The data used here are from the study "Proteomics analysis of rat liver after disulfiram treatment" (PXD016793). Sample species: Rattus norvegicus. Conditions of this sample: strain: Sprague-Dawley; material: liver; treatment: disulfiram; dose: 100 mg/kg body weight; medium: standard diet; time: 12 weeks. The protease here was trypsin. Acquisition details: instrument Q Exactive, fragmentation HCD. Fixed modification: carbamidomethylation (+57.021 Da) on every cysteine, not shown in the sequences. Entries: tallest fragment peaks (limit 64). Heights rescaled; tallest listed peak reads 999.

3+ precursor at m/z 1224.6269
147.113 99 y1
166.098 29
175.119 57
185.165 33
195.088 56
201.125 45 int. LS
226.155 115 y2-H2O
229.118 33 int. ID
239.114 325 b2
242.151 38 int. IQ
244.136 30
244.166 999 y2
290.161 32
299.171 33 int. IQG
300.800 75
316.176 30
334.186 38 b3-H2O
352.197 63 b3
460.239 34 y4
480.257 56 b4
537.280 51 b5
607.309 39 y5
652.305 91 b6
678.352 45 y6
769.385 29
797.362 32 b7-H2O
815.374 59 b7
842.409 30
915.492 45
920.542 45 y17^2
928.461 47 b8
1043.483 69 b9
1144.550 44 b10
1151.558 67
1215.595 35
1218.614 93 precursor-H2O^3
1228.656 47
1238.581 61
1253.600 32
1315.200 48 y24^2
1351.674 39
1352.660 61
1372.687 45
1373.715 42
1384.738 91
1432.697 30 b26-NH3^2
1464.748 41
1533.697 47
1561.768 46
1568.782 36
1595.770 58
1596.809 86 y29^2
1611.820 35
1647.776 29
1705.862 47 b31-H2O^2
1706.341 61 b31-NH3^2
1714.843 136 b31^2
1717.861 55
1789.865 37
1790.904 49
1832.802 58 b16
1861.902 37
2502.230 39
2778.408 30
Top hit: HTIQGDYIDTMEEIADLVGVRPNLLSLAFTDPK
Assignment confidence: 90%
Molecular formula: C163H259N41O53S
Monoisotopic mass: 3670.8553 Da
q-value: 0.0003
Protein match: Flavin-containing monooxygenase 5 (Fmo5, Q8K4C0)
Residues whose order the peaks leave open: H1-T2, M11-D16, L17-L27, T30-D31